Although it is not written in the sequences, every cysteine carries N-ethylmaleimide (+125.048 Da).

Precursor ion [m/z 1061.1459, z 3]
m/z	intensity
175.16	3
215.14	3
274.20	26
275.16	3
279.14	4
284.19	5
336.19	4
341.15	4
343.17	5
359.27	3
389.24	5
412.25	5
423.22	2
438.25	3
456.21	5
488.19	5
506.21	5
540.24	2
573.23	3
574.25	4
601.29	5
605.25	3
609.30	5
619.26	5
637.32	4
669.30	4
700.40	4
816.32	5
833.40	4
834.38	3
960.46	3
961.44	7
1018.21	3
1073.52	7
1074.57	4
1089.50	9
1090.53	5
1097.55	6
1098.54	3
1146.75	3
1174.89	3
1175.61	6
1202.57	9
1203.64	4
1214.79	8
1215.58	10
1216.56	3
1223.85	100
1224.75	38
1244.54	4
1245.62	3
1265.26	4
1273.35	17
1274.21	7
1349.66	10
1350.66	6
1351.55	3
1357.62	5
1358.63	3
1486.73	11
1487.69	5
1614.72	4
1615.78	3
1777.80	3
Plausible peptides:
* YDGSTIVPGEQGAEYQHFIQQCTDDVR, 0.99
Mods: only the fixed ones
Formula: C137H201N37O49S
Mass error: +2.0 ppm
Explained intensity: 60%
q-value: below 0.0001
Taxon: Homo sapiens
Measured neutral mass: 3180.416 Da
Annotated peaks:
175.16 → y1
274.20 → y2
279.14 → b2
336.19 → b3
389.24 → y3
423.22 → b4
506.21 → b5-H2O
605.25 → y5
609.30 → a6
619.26 → b6-H2O
637.32 → b6
961.44 → y7
1018.21 → y16^2
1089.50 → y8
1090.53 → y8 13C
1146.75 → y18^2
1202.57 → y9
1203.64 → y9 13C
1214.79 → y20-H2O^2
1223.85 → y20^2
1273.35 → y21^2
1349.66 → y10
1350.66 → y10 13C
1486.73 → y11
1487.69 → y11 13C
1614.72 → y12
1615.78 → y12 13C
1777.80 → y13

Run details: The study covers Homo sapiens and Mus musculus. The sample was digested using trypsin. Spectra were recorded on Orbitrap Fusion Lumos using HCD fragmentation. The fragment scans are low resolution (about ±0.5 m/z).